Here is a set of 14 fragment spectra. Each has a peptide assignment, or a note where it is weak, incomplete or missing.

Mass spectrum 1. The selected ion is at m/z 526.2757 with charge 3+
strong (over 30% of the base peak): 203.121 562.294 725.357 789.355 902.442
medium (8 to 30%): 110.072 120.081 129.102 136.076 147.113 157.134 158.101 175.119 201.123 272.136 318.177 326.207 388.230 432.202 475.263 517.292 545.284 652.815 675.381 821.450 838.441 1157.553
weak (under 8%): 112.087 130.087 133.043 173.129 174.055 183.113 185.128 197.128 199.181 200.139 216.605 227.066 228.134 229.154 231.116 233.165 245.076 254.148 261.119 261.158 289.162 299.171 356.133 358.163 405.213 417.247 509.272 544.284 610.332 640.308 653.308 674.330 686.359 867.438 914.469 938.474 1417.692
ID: RQM[Oxidation]IEDLISSVNR
Assignment confidence: 0.99
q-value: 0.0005
Cleavage: one end was not made by the enzyme
Explained peaks:
y1: 175.119
y2: 289.162
y3: 388.230
y4: 475.263
y5: 562.294
y6: 675.381
b3: 432.202
b3^2+: 216.605
b4: 545.284
b5: 674.330
b6: 789.355
b7: 902.442
y2-NH3: 272.136
y5-H2O: 544.284
b5-CH4SO: 610.332
b6-CH4SO: 725.357
b7-CH4SO: 838.441
a4: 517.292
internal-IS-CO: 173.129
internal-IS-H2O: 183.113
internal-IS: 201.123
internal-ED-H2O: 227.066
internal-ED: 245.076
internal-IED: 358.163
immonium R-NH3: 112.087

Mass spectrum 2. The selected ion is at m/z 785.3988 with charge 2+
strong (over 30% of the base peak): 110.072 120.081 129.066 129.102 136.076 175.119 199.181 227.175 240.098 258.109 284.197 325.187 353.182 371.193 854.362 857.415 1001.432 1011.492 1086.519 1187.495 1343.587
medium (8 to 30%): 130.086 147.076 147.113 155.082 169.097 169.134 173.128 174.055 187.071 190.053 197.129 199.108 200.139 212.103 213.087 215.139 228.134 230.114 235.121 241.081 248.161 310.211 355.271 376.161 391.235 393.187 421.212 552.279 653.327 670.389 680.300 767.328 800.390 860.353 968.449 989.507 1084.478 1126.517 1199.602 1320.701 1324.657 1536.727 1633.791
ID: EQLLTQGFTNW[Trp->Kynurenin]TK
Assignment confidence: 0.90
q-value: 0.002
Explained peaks:
y1: 147.113
y2: 248.161
y4: 552.279
y5: 653.327
y6: 800.390
y7: 857.415
y9: 1086.519
y10: 1199.602
b2: 258.109
b3: 371.193
y1-H2O: 129.102
y1-NH3: 130.086
y3-NH3: 421.212
y8-NH3: 968.449
b2-H2O: 240.098
b2-NH3: 241.081
b3-H2O: 353.182
a2: 230.114
immonium F: 120.081

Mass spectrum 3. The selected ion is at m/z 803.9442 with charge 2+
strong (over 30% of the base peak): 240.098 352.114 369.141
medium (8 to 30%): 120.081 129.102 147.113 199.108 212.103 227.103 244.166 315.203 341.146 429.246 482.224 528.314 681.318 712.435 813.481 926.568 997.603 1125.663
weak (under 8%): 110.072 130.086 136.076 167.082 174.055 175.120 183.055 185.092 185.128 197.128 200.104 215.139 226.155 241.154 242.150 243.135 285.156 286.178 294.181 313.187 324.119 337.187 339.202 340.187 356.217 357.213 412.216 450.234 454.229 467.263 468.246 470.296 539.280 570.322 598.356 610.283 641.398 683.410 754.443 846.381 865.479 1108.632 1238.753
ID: [Formyl]-NPEIQAITAIVNAPK
Assignment confidence: 0.90
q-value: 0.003
Explained peaks:
y1: 147.113
y2: 244.166
y3: 315.203
y4: 429.246
y5: 528.314
y6: 641.398
y7: 712.435
y8: 813.481
y9: 926.568
y10: 997.603
y11: 1125.663
y12: 1238.753
b2: 240.098
b3: 369.141
b4: 482.224
b5: 610.283
b6: 681.318
y1-H2O: 129.102
y1-NH3: 130.086
y2-H2O: 226.155
y4-NH3: 412.216
y11-NH3: 1108.632
b3-NH3: 352.114
a2: 212.103
a3: 341.146
a4: 454.229
internal-AI: 185.128
internal-IT-H2O: 197.128
internal-PE-CO: 199.108
internal-QA: 200.104
internal-IT: 215.139
internal-PE: 227.103
internal-IQ: 242.150
internal-EI: 243.135
internal-VNA: 285.156
internal-AIT: 286.178
internal-IQA: 313.187
internal-PEI: 340.187
internal-AITA: 357.213
internal-PEIQ: 468.246
internal-PEIQA: 539.280

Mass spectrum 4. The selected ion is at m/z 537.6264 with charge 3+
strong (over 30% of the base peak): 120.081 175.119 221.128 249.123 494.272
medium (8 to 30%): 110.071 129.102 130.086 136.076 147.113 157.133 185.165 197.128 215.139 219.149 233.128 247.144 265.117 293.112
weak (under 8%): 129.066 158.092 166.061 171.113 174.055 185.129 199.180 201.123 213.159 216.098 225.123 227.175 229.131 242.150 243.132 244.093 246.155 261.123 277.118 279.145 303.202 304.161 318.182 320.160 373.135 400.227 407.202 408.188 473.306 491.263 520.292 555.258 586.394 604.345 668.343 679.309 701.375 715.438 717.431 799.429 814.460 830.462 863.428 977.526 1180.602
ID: FVAIGDNNGHIGLGVK
Assignment confidence: 0.90
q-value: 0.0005
Protein's organism: Spodoptera frugiperda
Cleavage: one end was not made by the enzyme
Explained peaks:
y1: 147.113
y3: 303.202
y5: 473.306
y6: 586.394
y12: 1180.602
b2: 247.144
b3: 318.182
y1-H2O: 129.102
y1-NH3: 130.086
b2-H2O: 229.131
a2: 219.149
internal-AIG: 242.150
immonium H: 110.071
immonium F: 120.081

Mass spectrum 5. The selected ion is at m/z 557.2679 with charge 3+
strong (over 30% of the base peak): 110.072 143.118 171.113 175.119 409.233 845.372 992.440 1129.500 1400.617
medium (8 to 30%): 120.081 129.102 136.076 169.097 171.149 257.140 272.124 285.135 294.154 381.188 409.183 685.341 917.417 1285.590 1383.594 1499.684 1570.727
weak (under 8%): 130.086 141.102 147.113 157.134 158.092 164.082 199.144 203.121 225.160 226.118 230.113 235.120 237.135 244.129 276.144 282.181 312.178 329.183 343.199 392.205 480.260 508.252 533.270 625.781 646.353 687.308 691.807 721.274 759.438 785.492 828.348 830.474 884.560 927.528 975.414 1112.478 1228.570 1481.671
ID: VAVN[Deamidated]GVHFC[Carbamidomethyl]EFPHR
Assignment confidence: 0.98
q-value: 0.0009
Explained peaks:
y1: 175.119
y2: 312.178
y3: 409.233
y5: 685.341
y6: 845.372
y7: 992.440
y8: 1129.500
y9: 1228.570
y10: 1285.590
y11: 1400.617
y12: 1499.684
y13: 1570.727
b2: 171.113
y1-NH3: 158.092
y3-NH3: 392.205
y6-NH3: 828.348
y7-NH3: 975.414
y8-NH3: 1112.478
y11-NH3: 1383.594
y11-H2O^2+: 691.807
y12-H2O: 1481.671
a2: 143.118
internal-PH: 235.120
internal-VH: 237.135
internal-HF-CO: 257.140
internal-VN[Deamidated]G: 272.124
internal-HF: 285.135
internal-GVH: 294.154
internal-N[Deamidated]GVH: 409.183
immonium H: 110.072
immonium F: 120.081

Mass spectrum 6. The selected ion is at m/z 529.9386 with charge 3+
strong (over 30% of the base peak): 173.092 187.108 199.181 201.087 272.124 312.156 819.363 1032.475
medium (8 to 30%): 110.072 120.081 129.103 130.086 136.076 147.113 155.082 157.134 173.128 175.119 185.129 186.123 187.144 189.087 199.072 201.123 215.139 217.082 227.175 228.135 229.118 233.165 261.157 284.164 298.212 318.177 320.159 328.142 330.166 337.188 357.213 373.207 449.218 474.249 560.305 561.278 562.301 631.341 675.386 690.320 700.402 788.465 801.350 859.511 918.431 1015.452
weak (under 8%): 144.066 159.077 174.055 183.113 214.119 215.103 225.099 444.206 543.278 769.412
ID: LLDTINVEESHW[Trp->Kynurenin]K
Assignment confidence: 0.90
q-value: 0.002
Protein's organism: Spodoptera frugiperda
Explained peaks:
y1: 147.113
y2: 337.188
y3: 474.249
y4: 561.278
y5: 690.320
y6: 819.363
y7: 918.431
y8: 1032.475
b2: 227.175
y1-H2O: 129.103
y1-NH3: 130.086
y2-NH3: 320.159
y6-H2O: 801.350
y8-NH3: 1015.452
a2: 199.181
internal-LDT-H2O: 312.156
internal-LDT: 330.166
internal-DTIN: 444.206
immonium H: 110.072

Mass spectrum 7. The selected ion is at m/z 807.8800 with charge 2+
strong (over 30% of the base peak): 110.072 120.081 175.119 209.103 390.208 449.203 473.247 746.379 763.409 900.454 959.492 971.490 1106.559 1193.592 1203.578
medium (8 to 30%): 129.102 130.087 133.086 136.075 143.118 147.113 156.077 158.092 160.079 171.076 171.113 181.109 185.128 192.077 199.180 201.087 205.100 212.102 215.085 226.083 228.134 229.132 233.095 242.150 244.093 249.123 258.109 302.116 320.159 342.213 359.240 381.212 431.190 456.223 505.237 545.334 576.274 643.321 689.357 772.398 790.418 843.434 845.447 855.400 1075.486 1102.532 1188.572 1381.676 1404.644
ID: MTSTSFNVGLADNTR selected as M+1
Assignment confidence: 0.90
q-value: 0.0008
Explained peaks:
y1: 175.119
y3: 390.208
y4: 505.237
y5: 576.274
y6: 689.357
y7: 746.379
y8: 845.447
y9: 959.492
y10: 1106.559
y11: 1193.592
y13: 1381.676
b2: 233.095
y1-NH3: 158.092
b2-H2O: 215.085
b3-H2O: 302.116
a2: 205.100
internal-GLA: 242.150
immonium F: 120.081

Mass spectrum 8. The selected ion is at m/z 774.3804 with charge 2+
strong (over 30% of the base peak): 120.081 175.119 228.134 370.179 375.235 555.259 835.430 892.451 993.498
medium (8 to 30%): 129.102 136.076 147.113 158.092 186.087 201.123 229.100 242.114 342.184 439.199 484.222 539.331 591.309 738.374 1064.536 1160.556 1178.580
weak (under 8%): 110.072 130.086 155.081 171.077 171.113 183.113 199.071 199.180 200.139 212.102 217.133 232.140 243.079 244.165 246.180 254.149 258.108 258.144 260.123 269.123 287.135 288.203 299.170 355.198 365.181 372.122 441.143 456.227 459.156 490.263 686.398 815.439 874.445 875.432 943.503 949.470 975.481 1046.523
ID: C[Pyro-carbamidomethyl]IINATGPFTDSIR
Assignment confidence: 0.70
Explained peaks:
y1: 175.119
y2: 288.203
y3: 375.235
y4: 490.263
y5: 591.309
y6: 738.374
y7: 835.430
y8: 892.451
y9: 993.498
y10: 1064.536
y11: 1178.580
b3: 370.179
b4: 484.222
b5: 555.259
y1-NH3: 158.092
y8-H2O: 874.445
y8-NH3: 875.432
y9-H2O: 975.481
y10-H2O: 1046.523
a2: 229.100
a3: 342.184
a4: 456.227
internal-GP: 155.081
internal-SI-H2O: 183.113
internal-NA: 186.087
internal-IN-CO: 200.139
internal-SI: 201.123
internal-IN: 228.134
internal-NAT-H2O: 269.123
internal-NAT: 287.135
internal-INA: 299.170
immonium F: 120.081

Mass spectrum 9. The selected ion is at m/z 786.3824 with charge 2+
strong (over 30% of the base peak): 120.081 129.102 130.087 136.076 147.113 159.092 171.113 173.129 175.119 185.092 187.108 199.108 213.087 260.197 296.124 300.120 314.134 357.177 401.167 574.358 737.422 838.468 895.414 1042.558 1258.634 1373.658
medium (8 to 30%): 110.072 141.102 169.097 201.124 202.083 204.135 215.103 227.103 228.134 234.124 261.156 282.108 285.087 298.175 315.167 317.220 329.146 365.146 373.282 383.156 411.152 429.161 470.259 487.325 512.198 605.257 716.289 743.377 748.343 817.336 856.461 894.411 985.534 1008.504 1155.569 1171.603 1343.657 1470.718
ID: TPN[Deamidated]SEGFTYSNLLK
Assignment confidence: 0.99
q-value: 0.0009
Protein's organism: Spodoptera frugiperda
Explained peaks:
y1: 147.113
y2: 260.197
y3: 373.282
y4: 487.325
y5: 574.358
y6: 737.422
y7: 838.468
y8: 985.534
y9: 1042.558
y10: 1171.603
y11: 1258.634
y12: 1373.658
y13: 1470.718
b2: 199.108
b3: 314.134
b4: 401.167
y1-H2O: 129.102
y1-NH3: 130.087
b3-H2O: 296.124
b4-H2O: 383.156
b5-H2O: 512.198
b7-H2O: 716.289
b8-H2O: 817.336
a2: 171.113
internal-PN[Deamidated]-CO: 185.092
internal-SN: 202.083
internal-PN[Deamidated]: 213.087
internal-NL: 228.134
internal-PN[Deamidated]S-H2O: 282.108
internal-PN[Deamidated]S: 300.120
internal-SNL: 315.167
internal-YSN: 365.146
internal-PN[Deamidated]SE: 429.161
immonium F: 120.081
immonium Y: 136.076

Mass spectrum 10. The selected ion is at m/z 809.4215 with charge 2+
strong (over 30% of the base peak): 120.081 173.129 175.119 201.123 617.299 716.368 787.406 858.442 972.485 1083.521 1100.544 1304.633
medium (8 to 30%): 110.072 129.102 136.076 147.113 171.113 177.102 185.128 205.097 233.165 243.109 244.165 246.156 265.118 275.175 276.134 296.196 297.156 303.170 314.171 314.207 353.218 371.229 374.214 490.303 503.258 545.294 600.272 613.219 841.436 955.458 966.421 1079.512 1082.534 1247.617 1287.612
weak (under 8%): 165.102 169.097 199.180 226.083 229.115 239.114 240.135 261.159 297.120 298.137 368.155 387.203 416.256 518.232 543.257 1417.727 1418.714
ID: SLLGFQNAAVNEQAR
Assignment confidence: 0.99
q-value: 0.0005
Cleavage: one end was not made by the enzyme
Explained peaks:
y1: 175.119
y2: 246.156
y3: 374.214
y4: 503.258
y5: 617.299
y6: 716.368
y7: 787.406
y8: 858.442
y9: 972.485
y10: 1100.544
y11: 1247.617
y12: 1304.633
y13: 1417.727
b2: 201.123
b3: 314.207
b4: 371.229
y5-NH3: 600.272
y9-NH3: 955.458
y10-H2O: 1082.534
y10-NH3: 1083.521
y12-NH3: 1287.612
b3-H2O: 296.196
b4-H2O: 353.218
a2: 173.129
internal-LG: 171.113
internal-GF-CO: 177.102
internal-GF: 205.097
internal-QN: 243.109
internal-FQ: 276.134
immonium F: 120.081

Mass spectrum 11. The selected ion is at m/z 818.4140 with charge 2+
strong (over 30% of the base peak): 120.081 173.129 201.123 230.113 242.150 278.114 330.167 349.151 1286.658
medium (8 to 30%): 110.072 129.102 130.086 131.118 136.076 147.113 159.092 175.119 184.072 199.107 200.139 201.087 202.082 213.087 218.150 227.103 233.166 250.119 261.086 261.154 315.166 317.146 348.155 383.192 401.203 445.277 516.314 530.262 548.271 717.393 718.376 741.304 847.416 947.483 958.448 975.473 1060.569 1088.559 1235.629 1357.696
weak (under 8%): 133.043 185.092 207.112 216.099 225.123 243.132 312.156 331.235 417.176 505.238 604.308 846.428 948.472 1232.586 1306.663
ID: SIEAFIQESN[Deamidated]ANIAK
Assignment confidence: 0.95
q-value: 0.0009
Protein's organism: Spodoptera frugiperda
Explained peaks:
y1: 147.113
y2: 218.150
y3: 331.235
y4: 445.277
y5: 516.314
y7: 718.376
y8: 847.416
y9: 975.473
y10: 1088.559
y11: 1235.629
y12: 1306.663
b2: 201.123
b3: 330.167
b4: 401.203
b5: 548.271
y1-H2O: 129.102
y1-NH3: 130.086
y2-H2O: 200.139
y9-NH3: 958.448
b3-H2O: 312.156
b4-H2O: 383.192
b5-H2O: 530.262
a2: 173.129
internal-EA: 201.087
internal-IE-H2O: 225.123
internal-IQ: 242.150
internal-IE: 243.132
internal-EAF: 348.155
immonium F: 120.081

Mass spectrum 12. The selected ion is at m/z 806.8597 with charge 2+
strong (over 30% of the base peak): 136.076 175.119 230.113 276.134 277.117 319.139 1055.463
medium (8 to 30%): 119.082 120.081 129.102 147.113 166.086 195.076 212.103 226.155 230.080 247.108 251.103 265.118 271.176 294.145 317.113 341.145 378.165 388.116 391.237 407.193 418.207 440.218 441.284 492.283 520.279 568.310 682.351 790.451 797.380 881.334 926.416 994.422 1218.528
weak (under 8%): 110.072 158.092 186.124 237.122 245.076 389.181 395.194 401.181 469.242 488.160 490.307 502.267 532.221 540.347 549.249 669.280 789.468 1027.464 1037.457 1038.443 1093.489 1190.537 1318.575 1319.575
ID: KPNEVNDEEYTQF
Assignment confidence: 0.99
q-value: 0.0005
Cleavage: one end was not made by the enzyme
Explained peaks:
y1: 166.086
y2: 294.145
y3: 395.194
b2: 226.155
b4: 469.242
b5: 568.310
b6: 682.351
b7: 797.380
b8: 926.416
b9: 1055.463
b10: 1218.528
b11: 1319.575
y2-H2O: 276.134
y2-NH3: 277.117
y3-NH3: 378.165
b9-H2O: 1037.457
b9-NH3: 1038.443
a9: 1027.464
a10: 1190.537
internal-PN: 212.103
internal-TQ: 230.113
internal-YT-CO: 237.122
internal-DE: 245.076
internal-YT-H2O: 247.108
internal-YT: 265.118
internal-PNE: 341.145
internal-NDEE: 488.160
internal-PNEVND: 669.280
immonium F: 120.081
immonium Y: 136.076

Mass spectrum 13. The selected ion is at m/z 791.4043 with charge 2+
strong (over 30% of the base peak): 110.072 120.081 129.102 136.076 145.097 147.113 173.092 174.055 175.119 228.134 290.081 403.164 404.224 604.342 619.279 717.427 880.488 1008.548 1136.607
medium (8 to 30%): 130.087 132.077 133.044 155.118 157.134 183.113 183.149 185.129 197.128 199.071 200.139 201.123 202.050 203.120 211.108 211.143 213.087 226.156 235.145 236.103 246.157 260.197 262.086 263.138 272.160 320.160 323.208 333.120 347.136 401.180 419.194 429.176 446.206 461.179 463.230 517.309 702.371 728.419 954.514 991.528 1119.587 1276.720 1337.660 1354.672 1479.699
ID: LNW[Dioxidation]QQYLSLGTAR
Assignment confidence: 0.90
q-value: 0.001
Explained peaks:
y1: 175.119
y2: 246.157
y4: 404.224
y5: 517.309
y6: 604.342
y7: 717.427
y8: 880.488
y9: 1008.548
y10: 1136.607
y11: 1354.672
b2: 228.134
b3: 446.206
y9-NH3: 991.528
y10-NH3: 1119.587
y11-NH3: 1337.660
b2-NH3: 211.108
b3-NH3: 429.176
a2: 200.139
internal-TA-CO: 145.097
internal-TA: 173.092
internal-LS-H2O: 183.113
internal-LS: 201.123
internal-LGT: 272.160
internal-NW[Dioxidation]: 333.120
internal-W[Dioxidation]Q: 347.136
internal-NW[Dioxidation]Q: 461.179
immonium Y: 136.076

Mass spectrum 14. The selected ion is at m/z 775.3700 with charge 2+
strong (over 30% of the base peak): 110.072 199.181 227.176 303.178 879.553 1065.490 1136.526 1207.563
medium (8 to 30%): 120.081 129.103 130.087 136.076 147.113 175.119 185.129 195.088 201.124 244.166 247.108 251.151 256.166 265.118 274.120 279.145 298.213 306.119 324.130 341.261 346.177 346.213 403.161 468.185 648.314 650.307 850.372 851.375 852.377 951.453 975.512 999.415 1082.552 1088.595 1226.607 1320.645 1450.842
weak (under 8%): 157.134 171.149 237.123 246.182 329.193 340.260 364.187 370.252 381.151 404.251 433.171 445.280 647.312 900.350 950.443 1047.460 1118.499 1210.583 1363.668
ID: GEHGSP[Oxidation]GFDVFSAVK
Assignment confidence: 0.70
Explained peaks:
y1: 147.113
y2: 246.182
y4: 404.251
y10: 1082.552
y12: 1226.607
y13: 1363.668
b3: 324.130
b4: 381.151
b5: 468.185
b9: 900.350
b10: 999.415
y1-H2O: 129.103
y1-NH3: 130.087
b3-H2O: 306.119
internal-P[Oxidation]GFD: 433.171
immonium H: 110.072
immonium F: 120.081

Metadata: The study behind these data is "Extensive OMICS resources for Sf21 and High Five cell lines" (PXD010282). Species in the dataset: Spodoptera frugiperda and Trichoplusia ni. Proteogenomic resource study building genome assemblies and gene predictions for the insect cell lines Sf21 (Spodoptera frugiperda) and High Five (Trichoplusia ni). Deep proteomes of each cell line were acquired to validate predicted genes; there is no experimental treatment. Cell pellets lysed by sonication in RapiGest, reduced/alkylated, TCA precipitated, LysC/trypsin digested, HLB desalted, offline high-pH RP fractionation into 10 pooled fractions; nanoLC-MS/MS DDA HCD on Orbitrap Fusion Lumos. enzyme=trypsin. These are deconvoluted peaks, so an ion of higher charge, the precursor included, can appear at its 1+ m/z.